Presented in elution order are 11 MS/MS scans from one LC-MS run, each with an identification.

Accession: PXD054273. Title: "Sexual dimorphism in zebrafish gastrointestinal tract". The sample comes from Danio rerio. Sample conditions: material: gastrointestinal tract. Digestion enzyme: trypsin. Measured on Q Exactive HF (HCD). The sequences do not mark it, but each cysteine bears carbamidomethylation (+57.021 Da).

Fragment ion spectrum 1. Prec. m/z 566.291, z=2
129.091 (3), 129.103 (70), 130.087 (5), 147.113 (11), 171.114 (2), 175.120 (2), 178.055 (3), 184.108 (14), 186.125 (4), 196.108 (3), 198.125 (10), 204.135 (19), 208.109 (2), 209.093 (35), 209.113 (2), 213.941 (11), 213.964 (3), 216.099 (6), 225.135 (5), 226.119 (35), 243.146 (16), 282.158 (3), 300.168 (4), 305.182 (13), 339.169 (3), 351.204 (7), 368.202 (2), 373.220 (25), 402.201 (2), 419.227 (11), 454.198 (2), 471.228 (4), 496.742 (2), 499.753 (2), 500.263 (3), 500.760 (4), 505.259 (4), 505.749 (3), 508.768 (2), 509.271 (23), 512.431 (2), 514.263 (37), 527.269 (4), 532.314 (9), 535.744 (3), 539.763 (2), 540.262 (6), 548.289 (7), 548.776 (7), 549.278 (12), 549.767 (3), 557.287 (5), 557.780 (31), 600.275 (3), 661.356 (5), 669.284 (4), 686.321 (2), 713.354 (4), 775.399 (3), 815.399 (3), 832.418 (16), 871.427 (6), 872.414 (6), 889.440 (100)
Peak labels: 147.113 y1, 204.135 y2, 305.182 y3, 419.227 y4, 532.314 y5, 661.356 y6, 775.399 y7, 832.418 y8, 889.440 y9, 509.271 y10^2+, 243.146 b2, 300.168 b3, 471.228 b5, 600.275 b6, 713.354 b7, 129.103 y1-H2O, 130.087 y1-NH3, 186.125 y2-H2O, 402.201 y4-NH3, 815.399 y8-NH3, 871.427 y9-H2O, 872.414 y9-NH3, 500.263 y10-H2O^2+, 500.760 y10-NH3^2+, 225.135 b2-H2O, 226.119 b2-NH3, 282.158 b3-H2O, 557.287 precursor-H2O^2+, 557.780 precursor-NH3^2+, 216.099 internal NT
Call: NKGGNELNTGK (99%)
PTMs: none | Molecular formula: C45H78N16O18 | Intensity explained: 65% | Protein: Uncharacterized protein col6a3 isoform X1 (col6a3, A0AC58GGD6) | Order taken from the database: none

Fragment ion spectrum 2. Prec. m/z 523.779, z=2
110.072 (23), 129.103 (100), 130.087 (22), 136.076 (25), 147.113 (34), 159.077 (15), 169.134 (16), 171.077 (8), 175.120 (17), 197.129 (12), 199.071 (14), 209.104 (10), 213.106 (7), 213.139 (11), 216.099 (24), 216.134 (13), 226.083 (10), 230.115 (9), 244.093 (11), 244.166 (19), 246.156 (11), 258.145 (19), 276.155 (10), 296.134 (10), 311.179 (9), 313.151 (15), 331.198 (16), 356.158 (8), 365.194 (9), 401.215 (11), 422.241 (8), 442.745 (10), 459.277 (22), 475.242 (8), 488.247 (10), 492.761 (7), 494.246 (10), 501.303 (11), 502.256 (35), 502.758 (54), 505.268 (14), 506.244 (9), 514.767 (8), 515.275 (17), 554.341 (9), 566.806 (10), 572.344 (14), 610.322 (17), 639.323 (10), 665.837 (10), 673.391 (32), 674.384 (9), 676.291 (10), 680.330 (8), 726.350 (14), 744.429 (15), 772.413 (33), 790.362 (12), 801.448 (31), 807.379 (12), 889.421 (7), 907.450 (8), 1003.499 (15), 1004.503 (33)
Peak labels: 147.113 y1, 244.166 y2, 331.198 y3, 501.303 y5, 572.344 y6, 673.391 y7, 744.429 y8, 801.448 y9, 129.103 y1-H2O, 130.087 y1-NH3, 442.745 y10-H2O^2+, 356.158 b5-H2O, 216.099 internal GTG, 230.115 internal TGA, 258.145 internal AVS
Call: SGTGATAAVSPK (99%)
PTMs: none | Molecular formula: C43H75N13O17 | Intensity explained: 34% | Protein: Actin-histidine N-methyltransferase (setd3, Q7SXS7) | Order taken from the database: S1-T3, A8-V9

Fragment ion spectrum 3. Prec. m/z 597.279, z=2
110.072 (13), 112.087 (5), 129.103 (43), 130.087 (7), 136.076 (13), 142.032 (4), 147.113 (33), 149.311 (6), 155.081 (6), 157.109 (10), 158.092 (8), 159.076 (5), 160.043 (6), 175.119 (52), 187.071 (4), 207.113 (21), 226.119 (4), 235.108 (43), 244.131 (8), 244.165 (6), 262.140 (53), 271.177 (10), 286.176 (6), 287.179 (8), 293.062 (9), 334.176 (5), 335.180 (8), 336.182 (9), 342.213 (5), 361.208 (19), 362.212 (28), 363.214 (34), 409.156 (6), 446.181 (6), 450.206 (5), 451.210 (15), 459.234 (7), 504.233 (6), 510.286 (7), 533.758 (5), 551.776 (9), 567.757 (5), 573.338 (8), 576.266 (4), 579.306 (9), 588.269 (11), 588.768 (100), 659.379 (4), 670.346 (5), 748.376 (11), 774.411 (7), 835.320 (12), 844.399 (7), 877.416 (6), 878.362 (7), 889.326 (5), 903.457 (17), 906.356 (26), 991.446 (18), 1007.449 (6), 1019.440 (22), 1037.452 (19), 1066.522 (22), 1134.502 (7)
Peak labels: 175.119 y1, 748.376 y7, 877.416 y8, 1037.452 y9, 446.181 b3, 835.320 b7, 906.356 b8, 1019.440 b9, 157.109 y1-H2O, 158.092 y1-NH3, 271.177 y2-NH3, 342.213 y3-NH3, 409.156 b7-H2O^2+, 889.326 b8-NH3, 878.362 a8, 991.446 a9, 588.269 precursor-H2O^2+, 588.768 precursor-NH3^2+, 112.087 imm(R-NH3)
Call: RCECASAALR (99%)
PTMs: only the fixed ones | Molecular formula: C45H80N18O16S2 | Intensity explained: 38% | Protein: Laminin alpha 4 (lama4, Q2TJF5) | Order taken from the database: C4-A7

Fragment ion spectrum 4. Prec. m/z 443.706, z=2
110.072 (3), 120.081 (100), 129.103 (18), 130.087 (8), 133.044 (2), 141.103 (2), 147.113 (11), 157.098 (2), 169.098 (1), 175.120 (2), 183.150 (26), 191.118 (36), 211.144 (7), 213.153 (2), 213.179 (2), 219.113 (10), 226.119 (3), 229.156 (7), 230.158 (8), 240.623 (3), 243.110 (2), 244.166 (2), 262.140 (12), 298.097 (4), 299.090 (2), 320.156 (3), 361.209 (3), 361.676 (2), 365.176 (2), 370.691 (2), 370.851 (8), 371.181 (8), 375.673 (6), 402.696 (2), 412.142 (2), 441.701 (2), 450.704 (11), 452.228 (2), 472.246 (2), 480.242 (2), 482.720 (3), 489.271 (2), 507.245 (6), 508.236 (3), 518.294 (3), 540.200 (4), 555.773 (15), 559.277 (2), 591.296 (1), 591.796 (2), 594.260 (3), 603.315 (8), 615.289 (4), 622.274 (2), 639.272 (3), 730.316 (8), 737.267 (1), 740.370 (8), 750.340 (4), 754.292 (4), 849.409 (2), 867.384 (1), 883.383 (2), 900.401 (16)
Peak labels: 175.120 y1, 452.228 y3, 615.289 y4, 730.316 y5, 157.098 b2, 129.103 a2
Call: GVDYYNR (90%)
PTMs: none | Molecular formula: C39H55N11O13 | Intensity explained: 8% | Order taken from the database: G1-V2, Y5-N6

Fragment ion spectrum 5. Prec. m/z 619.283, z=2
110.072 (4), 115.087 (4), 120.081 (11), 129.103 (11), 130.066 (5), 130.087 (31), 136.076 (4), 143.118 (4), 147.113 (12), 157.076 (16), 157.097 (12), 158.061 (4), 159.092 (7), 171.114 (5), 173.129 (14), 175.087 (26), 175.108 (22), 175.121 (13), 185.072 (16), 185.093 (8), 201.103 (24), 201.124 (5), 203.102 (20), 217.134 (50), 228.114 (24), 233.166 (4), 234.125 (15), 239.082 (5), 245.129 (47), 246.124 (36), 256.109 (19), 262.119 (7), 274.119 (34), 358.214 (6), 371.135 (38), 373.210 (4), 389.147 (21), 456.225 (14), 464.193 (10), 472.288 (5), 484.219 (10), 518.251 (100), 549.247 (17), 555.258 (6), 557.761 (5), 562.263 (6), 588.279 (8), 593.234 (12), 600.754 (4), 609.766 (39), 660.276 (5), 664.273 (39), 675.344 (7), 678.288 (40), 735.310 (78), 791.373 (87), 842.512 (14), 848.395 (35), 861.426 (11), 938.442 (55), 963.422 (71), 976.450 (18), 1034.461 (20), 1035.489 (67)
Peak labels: 175.121 y1, 675.344 y5, 861.426 y6, 976.450 y7, 562.263 y8^2+, 262.119 b2, 234.125 a2, 120.081 imm(F), 159.092 imm(W)
Call: NFDWEQKDR (90%)
PTMs: none | Molecular formula: C54H76N16O18 | Intensity explained: 7% | Protein: Interferon-induced protein 44-like (ifi44a1, E7F125) | Order taken from the database: E5-D8
Probable co-eluting peptide: TTPFIECNGAK/2 at m/z 619.30, with 147.113 y1, 203.102 b2, 549.247 y5, 678.288 y6, 791.373 y7, 938.442 y8, 963.422 b8, 1035.489 y9

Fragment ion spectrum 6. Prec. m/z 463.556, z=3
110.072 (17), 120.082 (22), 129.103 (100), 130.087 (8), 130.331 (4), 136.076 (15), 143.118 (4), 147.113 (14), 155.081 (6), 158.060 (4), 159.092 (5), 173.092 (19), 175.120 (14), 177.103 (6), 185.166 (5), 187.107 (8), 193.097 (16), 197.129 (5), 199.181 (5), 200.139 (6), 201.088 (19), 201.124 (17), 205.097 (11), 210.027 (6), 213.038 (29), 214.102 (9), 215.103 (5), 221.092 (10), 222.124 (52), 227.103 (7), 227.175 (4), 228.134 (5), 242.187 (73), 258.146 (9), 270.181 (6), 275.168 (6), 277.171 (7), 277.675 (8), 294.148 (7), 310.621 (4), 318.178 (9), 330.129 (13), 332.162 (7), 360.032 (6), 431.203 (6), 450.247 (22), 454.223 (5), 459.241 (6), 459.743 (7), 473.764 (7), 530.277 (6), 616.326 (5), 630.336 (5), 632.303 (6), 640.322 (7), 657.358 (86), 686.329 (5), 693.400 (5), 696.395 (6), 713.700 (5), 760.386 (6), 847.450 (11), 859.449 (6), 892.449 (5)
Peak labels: 147.113 y1, 294.148 y2, 431.203 y3, 530.277 y4, 760.386 y6, 859.449 y7, 201.088 b2, 129.103 y1-H2O, 130.087 y1-NH3, 173.092 a2, 110.072 imm(H)
Call: AEVDDVMVVHM[Oxidation]K (90%)
PTMs: oxidation on M11 | Molecular formula: C58H97N15O20S2 | Intensity explained: 25% | Protein: ferroxidase (hephl1a, X1WD76) | Order taken from the database: A1-E2, V3-D5, M7-V8

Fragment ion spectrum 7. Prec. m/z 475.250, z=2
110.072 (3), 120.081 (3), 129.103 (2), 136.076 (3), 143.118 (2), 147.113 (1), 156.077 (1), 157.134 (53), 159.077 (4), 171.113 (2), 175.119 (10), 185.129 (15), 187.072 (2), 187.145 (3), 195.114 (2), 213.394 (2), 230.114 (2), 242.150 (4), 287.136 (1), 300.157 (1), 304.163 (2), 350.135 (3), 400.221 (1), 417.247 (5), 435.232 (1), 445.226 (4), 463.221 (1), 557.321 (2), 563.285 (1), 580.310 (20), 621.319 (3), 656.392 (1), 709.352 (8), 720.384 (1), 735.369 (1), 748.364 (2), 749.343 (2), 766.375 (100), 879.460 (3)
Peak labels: 175.119 y1, 621.319 y4, 720.384 y5, 159.077 b2, 230.114 b3, 557.321 y4-CH4SO, 656.392 y5-CH4SO
Call: TGAVWLM[Oxidation]R (90%)
PTMs: oxidation on M7 | Molecular formula: C42H68N12O11S | Intensity explained: 8% | Order taken from the database: T1-G2, W5-M7
Probable co-eluting peptide: ALGEYLER/2 at m/z 475.75, with 185.129 b2, 242.150 b3, 304.163 y2, 417.247 y3, 580.310 y4, 709.352 y5, 766.375 y6, 879.460 y7

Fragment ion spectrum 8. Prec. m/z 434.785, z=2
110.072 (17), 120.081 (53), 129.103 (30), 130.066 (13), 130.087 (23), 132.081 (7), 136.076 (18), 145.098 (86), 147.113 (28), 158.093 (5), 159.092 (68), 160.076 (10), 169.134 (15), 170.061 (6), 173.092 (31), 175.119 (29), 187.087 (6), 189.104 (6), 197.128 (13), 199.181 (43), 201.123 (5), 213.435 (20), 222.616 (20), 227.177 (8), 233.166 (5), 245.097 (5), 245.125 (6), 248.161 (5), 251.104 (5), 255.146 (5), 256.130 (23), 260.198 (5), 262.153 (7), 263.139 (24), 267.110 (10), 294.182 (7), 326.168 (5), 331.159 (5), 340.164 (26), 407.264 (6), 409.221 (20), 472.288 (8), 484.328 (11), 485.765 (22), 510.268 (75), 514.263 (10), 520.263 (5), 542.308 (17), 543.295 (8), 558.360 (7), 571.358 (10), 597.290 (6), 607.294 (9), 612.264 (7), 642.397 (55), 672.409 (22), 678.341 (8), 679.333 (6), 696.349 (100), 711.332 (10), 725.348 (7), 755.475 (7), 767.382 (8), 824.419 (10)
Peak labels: 175.119 y1, 484.328 y4, 642.397 y6, 755.475 y7, 227.177 b2, 158.093 y1-NH3, 199.181 a2
Call: LLSAPVIR (85%); alternatively ILPVSALR (5%)
More than one sequence is compatible with the scan.
PTMs: none | Molecular formula: C40H73N11O10 | Intensity explained: 14% | Protein: Uncharacterized protein isoform X1 (itih3b.2, A0A8M6Z906) | Order taken from the database: S3-A4, P5-I7
Probable co-eluting peptide: TAWTFSR/2 at m/z 434.72, with 173.092 b2, 262.153 y2, 409.221 y3, 510.268 y4, 607.294 b5, 696.349 y5

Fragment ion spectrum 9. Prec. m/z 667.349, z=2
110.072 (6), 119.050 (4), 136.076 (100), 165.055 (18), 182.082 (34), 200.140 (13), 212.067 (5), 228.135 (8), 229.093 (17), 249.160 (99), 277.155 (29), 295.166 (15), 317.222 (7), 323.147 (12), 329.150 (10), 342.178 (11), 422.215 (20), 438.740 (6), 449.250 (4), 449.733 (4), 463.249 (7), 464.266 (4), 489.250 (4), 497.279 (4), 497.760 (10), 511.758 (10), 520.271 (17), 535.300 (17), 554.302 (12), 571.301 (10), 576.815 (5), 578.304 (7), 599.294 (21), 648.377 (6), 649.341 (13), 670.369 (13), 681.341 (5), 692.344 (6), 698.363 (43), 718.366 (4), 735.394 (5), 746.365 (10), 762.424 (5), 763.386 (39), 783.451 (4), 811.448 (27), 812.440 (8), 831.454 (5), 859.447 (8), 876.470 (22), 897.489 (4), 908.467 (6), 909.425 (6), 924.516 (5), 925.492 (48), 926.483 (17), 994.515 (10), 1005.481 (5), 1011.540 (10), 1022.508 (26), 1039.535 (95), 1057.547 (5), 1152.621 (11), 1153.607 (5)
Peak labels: 182.082 y1, 295.166 y2, 1057.547 y9, 277.155 b2, 599.294 b5, 698.363 b6, 811.448 b7, 925.492 b8, 463.249 b8^2+, 1039.535 b9, 520.271 b9^2+, 1152.621 b10, 576.815 b10^2+, 1153.607 y10-NH3, 681.341 b6-NH3, 908.467 b8-NH3, 1022.508 b9-NH3, 511.758 b9-NH3^2+, 249.160 a2, 571.301 a5, 670.369 a6, 783.451 a7, 1011.540 a9, 200.140 internal LN-CO, 228.135 internal LN, 229.093 internal NN, 323.147 internal ANH, 342.178 internal LNN, 422.215 internal ANHV, 464.266 internal NHVL, 110.072 imm(H), 136.076 imm(Y)
Call: YIANHVLNNLY (99%)
PTMs: none | Molecular formula: C62H92N16O17 | Intensity explained: 71% | Protein: Carboxypeptidase B (cpb1, F1QJN9) | Order taken from the database: Y1-I2, A3-H5

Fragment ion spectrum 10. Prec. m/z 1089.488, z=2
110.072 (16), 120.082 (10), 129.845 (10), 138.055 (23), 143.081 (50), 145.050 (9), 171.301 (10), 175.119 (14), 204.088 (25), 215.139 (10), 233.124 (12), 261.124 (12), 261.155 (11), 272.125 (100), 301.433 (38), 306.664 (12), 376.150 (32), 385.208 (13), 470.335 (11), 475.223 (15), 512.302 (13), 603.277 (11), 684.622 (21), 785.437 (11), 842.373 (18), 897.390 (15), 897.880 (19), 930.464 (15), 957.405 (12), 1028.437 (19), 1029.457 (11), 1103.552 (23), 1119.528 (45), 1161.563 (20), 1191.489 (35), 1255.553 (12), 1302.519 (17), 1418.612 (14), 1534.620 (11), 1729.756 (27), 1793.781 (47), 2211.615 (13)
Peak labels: 175.119 y1, 842.373 y6, 957.405 y7, 1028.437 y8, 1191.489 y9, 1418.612 y11, 1793.781 y14, 897.390 y14^2+, 143.081 b2, 272.125 b3, 385.208 b4, 1255.553 y10-CH4SO, 1302.519 y10-NH3, 261.124 internal PY, 376.150 internal PYD, 603.277 internal PYDVQ
Call: AAEIPYDVQYADIDYM[Oxidation]ER (99%)
PTMs: oxidation on M16 | Molecular formula: C96H140N22O34S | Intensity explained: 49% | Protein: Sucrase-isomaltase, intestinal (si, A0AC58HWA7) | Order taken from the database: P5-D7, V8-Q9, I13-E17

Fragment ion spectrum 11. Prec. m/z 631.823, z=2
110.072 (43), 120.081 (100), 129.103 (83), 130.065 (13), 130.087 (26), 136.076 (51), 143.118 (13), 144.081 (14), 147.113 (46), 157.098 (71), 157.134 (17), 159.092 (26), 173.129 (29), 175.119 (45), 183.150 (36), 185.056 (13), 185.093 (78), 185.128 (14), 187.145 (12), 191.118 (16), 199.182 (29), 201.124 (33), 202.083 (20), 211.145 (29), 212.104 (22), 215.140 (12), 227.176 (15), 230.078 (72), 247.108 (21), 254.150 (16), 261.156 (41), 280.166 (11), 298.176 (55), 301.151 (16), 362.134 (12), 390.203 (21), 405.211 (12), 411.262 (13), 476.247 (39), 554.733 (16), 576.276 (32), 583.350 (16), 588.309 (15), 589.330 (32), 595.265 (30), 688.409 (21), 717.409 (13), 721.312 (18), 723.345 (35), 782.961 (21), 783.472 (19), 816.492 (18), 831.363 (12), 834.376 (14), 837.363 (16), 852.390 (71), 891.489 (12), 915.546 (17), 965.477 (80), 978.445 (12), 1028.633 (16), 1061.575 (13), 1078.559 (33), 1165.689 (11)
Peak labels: 147.113 y1, 261.156 y2, 390.203 y3, 576.276 y4, 723.345 y5, 852.390 y6, 965.477 y7, 1078.559 y8, 588.309 y9^2+, 185.093 b2, 298.176 b3, 411.262 b4, 129.103 y1-H2O, 130.087 y1-NH3, 834.376 y6-H2O, 280.166 b3-H2O, 157.098 a2, 183.150 internal PI-CO, 199.182 internal II-CO, 211.145 internal PI, 227.176 internal II, 120.081 imm(F), 159.092 imm(W)
Call: SPIIEFWENK (99%)
PTMs: none | Molecular formula: C60H87N13O17 | Intensity explained: 53% | Protein: Transporter (slc6a8, A0A8M1P953) | Order taken from the database: none